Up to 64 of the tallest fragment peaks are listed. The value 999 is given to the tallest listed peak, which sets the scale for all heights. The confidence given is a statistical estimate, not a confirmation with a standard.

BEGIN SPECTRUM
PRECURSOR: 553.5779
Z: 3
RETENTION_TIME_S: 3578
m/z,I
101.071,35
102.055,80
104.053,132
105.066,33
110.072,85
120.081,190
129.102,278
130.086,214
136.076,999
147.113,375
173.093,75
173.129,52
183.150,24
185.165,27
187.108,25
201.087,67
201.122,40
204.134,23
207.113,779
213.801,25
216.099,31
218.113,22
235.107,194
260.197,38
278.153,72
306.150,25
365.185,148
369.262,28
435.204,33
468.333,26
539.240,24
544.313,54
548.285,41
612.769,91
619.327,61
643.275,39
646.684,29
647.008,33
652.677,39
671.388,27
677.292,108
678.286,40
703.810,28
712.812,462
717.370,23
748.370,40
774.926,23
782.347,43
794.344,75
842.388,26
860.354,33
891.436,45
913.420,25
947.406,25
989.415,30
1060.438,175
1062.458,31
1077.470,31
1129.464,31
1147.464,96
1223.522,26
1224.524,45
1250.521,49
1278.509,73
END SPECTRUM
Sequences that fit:
* AYAEFYRN[Deamidated]YDSMK, probability 85%
PTMs: deamidation on N8 | Calculated mass: 1657.7083 Da | Precursor mass error: +2.2 ppm | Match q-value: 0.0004 | From protein: Cytochrome c oxidase subunit 6C (Cox6c, Q9CPQ1) | Protein positions: 49-61 | Species: Mus musculus | Order taken from the database: Y6-N8, Y9-D10
Labelled peaks: 102.055: immonium E | 104.053: immonium M | 120.081: immonium F | 129.102: y1-H2O | 130.086: y1-NH3 | 136.076: immonium Y | 147.113: y1 | 173.093: AE-CO internal | 201.087: AE internal | 207.113: a2 | 235.107: b2 | 278.153: y2 | 365.185: y3 | 539.240: y8^2 | 612.769: y9^2 | 643.275: y5 | 677.292: y10^2 | 703.810: y11-H2O^2 | 712.812: y11^2 | 794.344: y12^2 | 1060.438: y8-NH3 | 1077.470: y8 | 1224.524: y9

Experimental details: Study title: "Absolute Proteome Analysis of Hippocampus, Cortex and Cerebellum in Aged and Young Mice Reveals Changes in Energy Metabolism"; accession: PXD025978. The sample material stems from Mus musculus. Conditions of this sample: strain: C57BL/10J; extract: SDS lysate, MED FASP LysC and trypsin digest. Peptides were produced with trypsin as the protease. Precursors were fragmented using HCD; instrument: Q Exactive HF.